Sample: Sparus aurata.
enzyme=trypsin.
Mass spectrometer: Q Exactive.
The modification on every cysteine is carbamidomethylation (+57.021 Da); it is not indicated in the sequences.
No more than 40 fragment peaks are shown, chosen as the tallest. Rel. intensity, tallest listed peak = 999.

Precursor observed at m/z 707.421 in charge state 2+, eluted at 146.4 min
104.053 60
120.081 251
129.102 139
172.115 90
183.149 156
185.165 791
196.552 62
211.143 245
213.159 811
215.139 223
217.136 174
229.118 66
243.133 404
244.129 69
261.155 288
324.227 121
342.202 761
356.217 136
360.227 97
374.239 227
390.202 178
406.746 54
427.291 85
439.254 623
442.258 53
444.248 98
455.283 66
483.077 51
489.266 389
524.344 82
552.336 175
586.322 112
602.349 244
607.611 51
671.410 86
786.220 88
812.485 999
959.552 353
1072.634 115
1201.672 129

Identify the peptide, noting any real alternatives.
VLELFPLLDINK (0.99)

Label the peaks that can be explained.
y2 261.155, y3 374.239, y4 489.266, y7^2 406.746, y8 959.552, y9 1072.634, y10 1201.672, b2 213.159, b3 342.202, b4 455.283, b5 602.349, b7 812.485, y1-H2O 129.102, y2-NH3 244.129, a2 185.165, a4 427.291, int. PL-CO 183.149, int. PL 211.143, int. LE-CO 215.139, int. LD 229.118, int. LE 243.133, int. PLL 324.227, int. LEL 356.217, int. ELF 390.202, int. PLLD 439.254, int. PLLDI 552.336, immonium F 120.081

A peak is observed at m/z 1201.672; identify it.
m/z 1201.672, ion y10, the last 10 residues (ELFPLLDINK), charge 1+.

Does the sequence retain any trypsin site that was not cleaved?
None present.

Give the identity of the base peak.
The peak at m/z 812.485 is b7: the first 7 residues (VLELFPL), charge 1+.